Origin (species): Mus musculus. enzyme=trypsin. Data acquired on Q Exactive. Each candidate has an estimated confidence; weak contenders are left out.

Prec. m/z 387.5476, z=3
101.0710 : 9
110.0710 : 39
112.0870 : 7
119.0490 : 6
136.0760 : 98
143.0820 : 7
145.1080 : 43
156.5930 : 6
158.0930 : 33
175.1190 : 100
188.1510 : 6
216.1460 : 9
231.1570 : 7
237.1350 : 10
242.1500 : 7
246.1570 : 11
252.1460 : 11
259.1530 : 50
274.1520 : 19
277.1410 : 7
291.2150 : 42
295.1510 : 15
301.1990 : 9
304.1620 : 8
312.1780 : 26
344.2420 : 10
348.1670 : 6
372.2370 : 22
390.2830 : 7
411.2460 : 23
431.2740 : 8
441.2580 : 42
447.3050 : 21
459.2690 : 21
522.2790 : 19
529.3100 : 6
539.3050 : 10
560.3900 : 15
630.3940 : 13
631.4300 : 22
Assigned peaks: {"175.12": "y1", "312.18": "y2", "156.59": "y2(2+)", "411.25": "y3", "539.31": "y4", "259.15": "b1", "372.24": "b2", "459.27": "b3", "158.09": "y1-17", "295.15": "y2-17", "522.28": "y4-17", "441.26": "b3-18", "231.16": "a1", "344.24": "a2", "431.27": "a3", "237.14": "internal VH", "101.07": "imm(Q)", "110.07": "imm(H)", "112.09": "imm(R-17)", "136.08": "imm(Y)", "145.11": "tag ion"}
Candidate: (itraq4)-NLSYQVHR
Probability: 0.99
Calculated monoisotopic mass: 1159.6220 Da | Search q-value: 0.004 | Stretches of unproven order: none